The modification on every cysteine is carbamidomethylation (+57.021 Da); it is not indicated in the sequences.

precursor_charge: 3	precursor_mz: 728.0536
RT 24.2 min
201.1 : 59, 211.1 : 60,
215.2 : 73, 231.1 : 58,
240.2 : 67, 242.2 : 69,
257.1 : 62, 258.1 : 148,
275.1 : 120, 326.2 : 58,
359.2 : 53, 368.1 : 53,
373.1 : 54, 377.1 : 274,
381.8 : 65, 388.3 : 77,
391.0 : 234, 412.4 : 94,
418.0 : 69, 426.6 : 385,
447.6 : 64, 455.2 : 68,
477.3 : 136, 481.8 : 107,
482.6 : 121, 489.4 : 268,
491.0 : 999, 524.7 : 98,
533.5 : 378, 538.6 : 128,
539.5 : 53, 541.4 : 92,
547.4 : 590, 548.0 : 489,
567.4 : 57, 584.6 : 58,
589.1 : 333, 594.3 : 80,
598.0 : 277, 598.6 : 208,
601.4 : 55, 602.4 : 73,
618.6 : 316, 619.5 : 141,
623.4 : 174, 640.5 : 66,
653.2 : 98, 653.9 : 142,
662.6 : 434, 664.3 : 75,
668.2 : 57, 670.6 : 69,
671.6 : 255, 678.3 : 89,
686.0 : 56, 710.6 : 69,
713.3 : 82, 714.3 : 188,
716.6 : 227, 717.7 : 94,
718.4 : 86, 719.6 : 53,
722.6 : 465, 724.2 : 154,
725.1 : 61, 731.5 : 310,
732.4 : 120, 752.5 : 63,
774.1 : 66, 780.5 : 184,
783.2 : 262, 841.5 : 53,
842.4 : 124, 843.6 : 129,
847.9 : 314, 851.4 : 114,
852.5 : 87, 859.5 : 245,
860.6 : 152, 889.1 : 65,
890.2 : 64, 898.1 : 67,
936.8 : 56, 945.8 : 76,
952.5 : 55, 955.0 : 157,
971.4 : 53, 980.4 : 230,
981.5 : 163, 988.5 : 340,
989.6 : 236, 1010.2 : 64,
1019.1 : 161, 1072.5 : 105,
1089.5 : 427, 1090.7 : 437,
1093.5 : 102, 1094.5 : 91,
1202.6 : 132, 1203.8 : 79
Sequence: KRHGDSVAELTEQLETLQK
Probability correct: 99%
Runners-up: none
Matched intensity: 51%; Bond coverage: 13 of 18; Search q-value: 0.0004; From protein: Myosin-3 (myo-3, P12844); Protein positions: 1207-1225; Taxon: Caenorhabditis elegans
Peak assignments: b4(2+) (240.2), y2-17 (258.1), y2 (275.1), y3 (388.3), b7(2+) (391.0), b8(2+) (426.6), b9-18(2+) (481.8), y4 (489.4), b9(2+) (491.0), b10(2+) (547.4), b5 (594.3), b11(2+) (598.0), y5-17 (601.4), b12(2+) (662.6), b6-17 (664.3), y6 (731.5), y6 iso1 (732.4), b7 (780.5), b14(2+) (783.2), y7-18 (841.5), y7-17 (842.4), y15-18(2+) (843.6), b15(2+) (847.9), b8 (851.4), y7 (859.5), y7 iso1 (860.6), b16(2+) (898.1), b17(2+) (955.0), b9 (980.4), b9 iso1 (981.5), y8 (988.5), y8 iso1 (989.6), y9-17 (1072.5), y9 (1089.5), b10 (1093.5), y10 (1202.6), y10 iso1 (1203.8)

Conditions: Sample source (organism): Caenorhabditis elegans. Sample conditions: strain: N2; genotype: wild type; material: whole worms; time: young adult; extract: amyloid enrichment (water-recovered, NaCl-precipitated insoluble fraction). For digestion, trypsin was used. Spectra were recorded on Orbitrap Fusion Lumos using HCD fragmentation. Expect fragment mass errors of up to 0.5 m/z.